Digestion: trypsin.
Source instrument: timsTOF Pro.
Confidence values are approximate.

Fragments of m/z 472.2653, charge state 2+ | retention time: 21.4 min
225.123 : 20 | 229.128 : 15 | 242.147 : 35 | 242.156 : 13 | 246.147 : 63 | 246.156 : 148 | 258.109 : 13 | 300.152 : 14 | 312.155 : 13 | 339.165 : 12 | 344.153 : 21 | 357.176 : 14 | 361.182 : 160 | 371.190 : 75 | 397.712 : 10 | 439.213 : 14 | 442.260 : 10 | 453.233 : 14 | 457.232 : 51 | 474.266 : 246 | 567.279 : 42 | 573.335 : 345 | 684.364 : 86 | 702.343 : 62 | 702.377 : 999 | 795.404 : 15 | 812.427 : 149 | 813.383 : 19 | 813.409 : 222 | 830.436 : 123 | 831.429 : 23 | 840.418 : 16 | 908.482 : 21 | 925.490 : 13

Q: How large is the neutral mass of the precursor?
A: (m/z − 1.00728) × 2 = 942.516 Da.

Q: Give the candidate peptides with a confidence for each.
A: LQEVIDAR - very high

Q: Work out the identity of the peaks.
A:
225.123 b2-NH3
229.128 y2-NH3
242.147 b2
246.156 y2
258.109 internal QE
339.165 internal QEV-H2O
344.153 y3-NH3
357.176 internal QEV
361.182 y3
371.190 b3
453.233 b4-NH3
474.266 y4
573.335 y5
684.364 y6-H2O
702.377 y6
812.427 y7-H2O
813.409 y7-NH3
830.436 y7

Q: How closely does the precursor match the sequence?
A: The computed m/z is 472.2640; the error is therefore +2.8 ppm.

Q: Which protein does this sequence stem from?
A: Energy-dependent translational throttle protein EttA (ettA, A0A0H3CA59), residues 126 to 133.

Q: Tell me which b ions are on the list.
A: b2 and b3.